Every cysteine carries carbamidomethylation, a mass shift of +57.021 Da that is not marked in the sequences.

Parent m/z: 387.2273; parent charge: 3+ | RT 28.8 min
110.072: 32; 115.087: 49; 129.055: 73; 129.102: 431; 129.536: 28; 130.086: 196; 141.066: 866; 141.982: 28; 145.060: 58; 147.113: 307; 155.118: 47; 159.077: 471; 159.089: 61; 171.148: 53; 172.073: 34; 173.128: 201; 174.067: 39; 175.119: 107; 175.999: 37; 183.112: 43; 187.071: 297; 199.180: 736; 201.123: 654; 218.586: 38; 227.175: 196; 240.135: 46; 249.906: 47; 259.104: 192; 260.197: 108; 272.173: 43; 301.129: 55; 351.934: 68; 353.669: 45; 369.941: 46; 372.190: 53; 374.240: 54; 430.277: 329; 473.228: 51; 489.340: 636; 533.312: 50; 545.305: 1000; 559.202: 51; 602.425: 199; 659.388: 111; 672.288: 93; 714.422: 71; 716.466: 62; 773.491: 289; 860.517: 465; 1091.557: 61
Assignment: ADISGNITKIK - confident, 99%
Elemental formula: C50H90N14O17; Calculated mass: 1158.6608 Da; Precursor mass error: -0.7 ppm; Backbone bonds with an ion: 8 of 10; Neutral mass: 1158.660 Da; Residues the ladder does not order: A1-D2, T8-K9
Annotation: 147.113 is y1, 260.197 is y2, 489.340 is y4, 602.425 is y5, 716.466 is y6, 773.491 is y7, 860.517 is y8, 187.071 is b2, 129.102 is y1-H2O, 130.086 is y1-NH3, 159.077 is a2, 259.104 is int SGN, 372.190 is int ISGN

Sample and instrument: Sample species: Homo sapiens. Proteolysis: trypsin. MS/MS fragmentation: HCD.